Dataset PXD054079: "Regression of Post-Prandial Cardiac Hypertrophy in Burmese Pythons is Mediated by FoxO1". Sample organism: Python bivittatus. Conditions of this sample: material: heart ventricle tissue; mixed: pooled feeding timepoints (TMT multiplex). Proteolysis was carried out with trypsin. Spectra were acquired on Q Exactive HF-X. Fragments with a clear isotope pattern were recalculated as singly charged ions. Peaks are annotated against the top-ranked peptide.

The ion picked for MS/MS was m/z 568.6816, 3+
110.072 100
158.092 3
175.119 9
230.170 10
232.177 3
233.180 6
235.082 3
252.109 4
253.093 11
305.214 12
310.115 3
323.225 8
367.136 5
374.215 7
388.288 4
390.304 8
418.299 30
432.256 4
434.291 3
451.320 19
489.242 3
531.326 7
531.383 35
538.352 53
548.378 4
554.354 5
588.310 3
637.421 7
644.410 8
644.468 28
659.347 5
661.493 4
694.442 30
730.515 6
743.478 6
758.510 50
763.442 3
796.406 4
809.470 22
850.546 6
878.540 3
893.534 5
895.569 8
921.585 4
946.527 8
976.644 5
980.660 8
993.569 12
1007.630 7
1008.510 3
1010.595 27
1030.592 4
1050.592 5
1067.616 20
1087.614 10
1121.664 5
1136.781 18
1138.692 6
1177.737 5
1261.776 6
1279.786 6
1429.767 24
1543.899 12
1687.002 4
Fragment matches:
* 451.32 = y1 +K[+304.2071]
* 538.35 = y2 +S
* 637.42 = y3 +V
* 694.44 = y4 +G
* 809.47 = y5 +D
* 946.53 = y6 +H
* 418.30 = b1 +[+304.2071]-L
* 531.38 = b2 +L
* 644.47 = b3 +L
* 758.51 = b4 +N
* 895.57 = b5 +H
* 1010.60 = b6 +D
* 1067.62 = b7 +G
* 434.29 = y1-NH3
* 878.54 = b5-NH3
* 993.57 = b6-NH3
* 1050.59 = b7-NH3
* 390.30 = a1
* 730.52 = a4
* 252.11 = internal-NH
* 253.09 = internal-HD
* 310.12 = internal-HDG
* 367.14 = internal-NHD
* 110.07 = Imm-H
* 305.21 = cleaved tag
Best candidate: [+304.2071]-LLLNHDGVSK[+304.2071] (almost certain)
PTMs: a TMTpro tag on the N-terminus and a TMTpro tag on K10; Monoisotopic mass: 1703.0227 Da; Matched intensity: 67%; From protein: Plakophilin-2 (PKP2, A0A9F2NCH8); Location: 754-763; Residues the ladder does not order: none